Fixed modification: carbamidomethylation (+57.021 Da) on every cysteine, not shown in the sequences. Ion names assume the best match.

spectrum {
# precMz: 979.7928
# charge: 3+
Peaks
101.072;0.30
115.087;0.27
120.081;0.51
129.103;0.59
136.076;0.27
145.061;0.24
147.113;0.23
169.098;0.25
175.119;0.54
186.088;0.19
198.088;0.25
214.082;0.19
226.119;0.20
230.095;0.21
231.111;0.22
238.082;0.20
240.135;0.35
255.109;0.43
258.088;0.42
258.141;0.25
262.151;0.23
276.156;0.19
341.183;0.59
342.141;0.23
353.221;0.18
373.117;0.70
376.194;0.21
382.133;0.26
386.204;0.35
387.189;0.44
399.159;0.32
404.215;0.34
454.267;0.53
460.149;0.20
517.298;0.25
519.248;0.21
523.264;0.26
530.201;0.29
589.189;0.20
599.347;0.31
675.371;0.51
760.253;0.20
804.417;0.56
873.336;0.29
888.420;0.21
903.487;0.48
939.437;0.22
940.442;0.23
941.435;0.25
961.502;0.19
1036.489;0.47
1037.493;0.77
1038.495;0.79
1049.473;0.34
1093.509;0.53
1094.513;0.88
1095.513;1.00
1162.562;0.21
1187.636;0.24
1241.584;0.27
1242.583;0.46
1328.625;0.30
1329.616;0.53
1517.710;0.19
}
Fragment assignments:
ion	m/z
y1	147.11
y2	276.16
y3	404.22
y4	517.30
y6	675.37
y7	804.42
y8	903.49
y11	1187.64
y16++	888.42
y19++	1037.49
b4	341.18
b5	454.27
b10	1049.47
b11	1162.56
y1-H2O	129.10
y2-H2O	258.14
y3-H2O	386.20
y3-NH3	387.19
b12-NH3	1242.58
int PAA	240.14
int PAAI	353.22
int PCD	373.12
int PCDS	460.15
imm Q	101.07
imm Y	136.08
Top hit: TPAAIYCSGQIPCDSEGNLVEGTIQEK (99%)
Explained intensity: 42%
Protein: HMF1 (NCU09331, Q7SD54)
Protein's organism: Neurospora crassa
Neutral mass: 2936.357 Da
Order taken from the database: T1-A4, Y6-S8, G9-Q10, P12-E16, G17-L19, G22-T23

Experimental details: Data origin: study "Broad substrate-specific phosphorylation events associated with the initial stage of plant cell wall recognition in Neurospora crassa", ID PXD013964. Biological source: Neurospora crassa. The enzyme used for digestion was trypsin. The instrument was Q Exactive.